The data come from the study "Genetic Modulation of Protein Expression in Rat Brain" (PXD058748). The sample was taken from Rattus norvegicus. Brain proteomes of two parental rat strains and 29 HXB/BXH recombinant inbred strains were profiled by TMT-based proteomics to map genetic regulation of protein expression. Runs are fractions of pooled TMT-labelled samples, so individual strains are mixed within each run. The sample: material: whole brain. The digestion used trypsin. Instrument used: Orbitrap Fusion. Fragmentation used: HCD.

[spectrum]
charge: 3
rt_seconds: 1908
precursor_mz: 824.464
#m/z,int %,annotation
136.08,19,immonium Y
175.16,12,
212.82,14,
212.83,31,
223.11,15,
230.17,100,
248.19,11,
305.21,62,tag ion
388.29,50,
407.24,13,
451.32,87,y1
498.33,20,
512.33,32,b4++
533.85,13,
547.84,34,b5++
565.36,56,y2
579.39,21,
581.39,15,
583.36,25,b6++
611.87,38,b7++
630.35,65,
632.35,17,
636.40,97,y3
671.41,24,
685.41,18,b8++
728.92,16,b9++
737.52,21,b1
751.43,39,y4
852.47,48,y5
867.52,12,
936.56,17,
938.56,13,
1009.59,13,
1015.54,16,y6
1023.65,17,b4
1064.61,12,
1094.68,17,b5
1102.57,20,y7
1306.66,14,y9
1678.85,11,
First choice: [TMTpro]-K[TMTpro]TGQAAGFSYTDANK[TMTpro] (99%)
PTMs: a TMTpro tag on the N-terminus, a TMTpro tag on K1 and a TMTpro tag on K15
Elemental formula: C91[13C]21H178N22[15N]6O33
Theoretical neutral mass: 2470.3638 Da
Explained intensity: 58%
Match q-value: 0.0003
Residues the ladder does not order: T2-Q4